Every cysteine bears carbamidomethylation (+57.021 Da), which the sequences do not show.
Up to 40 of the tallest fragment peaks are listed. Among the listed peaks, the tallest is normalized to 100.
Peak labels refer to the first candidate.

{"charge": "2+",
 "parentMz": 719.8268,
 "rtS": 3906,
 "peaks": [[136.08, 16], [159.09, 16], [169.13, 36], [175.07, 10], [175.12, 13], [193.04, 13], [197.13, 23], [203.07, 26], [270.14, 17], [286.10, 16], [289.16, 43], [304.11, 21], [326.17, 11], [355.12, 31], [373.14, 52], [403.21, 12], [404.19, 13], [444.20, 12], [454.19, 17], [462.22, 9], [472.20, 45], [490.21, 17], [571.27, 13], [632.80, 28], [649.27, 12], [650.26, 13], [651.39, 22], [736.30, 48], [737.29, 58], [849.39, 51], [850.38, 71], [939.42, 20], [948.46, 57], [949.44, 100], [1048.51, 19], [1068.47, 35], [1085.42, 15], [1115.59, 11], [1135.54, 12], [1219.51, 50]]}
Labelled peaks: 175.07 (a2), 175.12 (y1), 203.07 (b2), 286.10 (b3-H2O), 289.16 (y2), 304.11 (b3), 373.14 (b4-H2O), 404.19 (y3), 462.22 (a5), 472.20 (b5-H2O), 490.21 (b5), 571.27 (b6-H2O), 650.26 (y5), 737.29 (y6), 850.38 (y7), 949.44 (y8), 1048.51 (y9), 1135.54 (y10)
Likeliest peptide: SDTSVVLSMDN(+0.98)NR (prob. 95%)
Mods: deamidation on N11
Theoretical neutral mass: 1437.6406 Da
Precursor error: -1.1 ppm
Backbone bonds with an ion: 10 of 12
Order not shown by the fragments: S1-D2, M9-D10

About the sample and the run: Taxonomy: Homo sapiens. Recorded for this sample: material: saliva; clinical group: healthy; fraction: 1. Ions fragmented via HCD.